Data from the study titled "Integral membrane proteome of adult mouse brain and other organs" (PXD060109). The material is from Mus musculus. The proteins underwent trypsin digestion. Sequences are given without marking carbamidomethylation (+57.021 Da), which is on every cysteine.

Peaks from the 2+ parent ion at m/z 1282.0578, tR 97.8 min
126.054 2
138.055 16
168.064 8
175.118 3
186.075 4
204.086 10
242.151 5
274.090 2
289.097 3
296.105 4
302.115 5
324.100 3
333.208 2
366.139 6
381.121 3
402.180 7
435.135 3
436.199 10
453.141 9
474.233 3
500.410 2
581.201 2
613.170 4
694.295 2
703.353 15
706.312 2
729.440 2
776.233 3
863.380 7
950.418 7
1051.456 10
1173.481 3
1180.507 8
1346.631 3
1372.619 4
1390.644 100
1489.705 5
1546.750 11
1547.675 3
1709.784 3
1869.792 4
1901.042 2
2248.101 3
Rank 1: LQCYECYGVPIETSCPAVTCR
Probability correct: 99%
PTMs: only the fixed ones; Elemental formula: C107H167N29O36S4; Calculated monoisotopic mass: 2562.1011 Da; Error: -0.0 ppm; Intensity explained: 75%; Backbone bonds with an ion: 14 of 20; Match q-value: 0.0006; Peptide ends: one end was not made by the enzyme
Annotated peaks:
175.12,y1
436.20,y3
703.35,y6
863.38,y7
950.42,y8
1051.46,y9
1180.51,y10
1390.64,y12
1489.71,y13
1546.75,y14
1709.78,y15
1869.79,y16
242.15,b2
402.18,b3
694.30,b5
1173.48,b9
1372.62,y12-H2O
289.10,int(QC)
296.11,int(CY-CO)
324.10,int(CY)
381.12,int(CYG)
435.14,int(CYE-H2O)
453.14,int(CYE)
581.20,int(QCYE)
613.17,int(CYEC)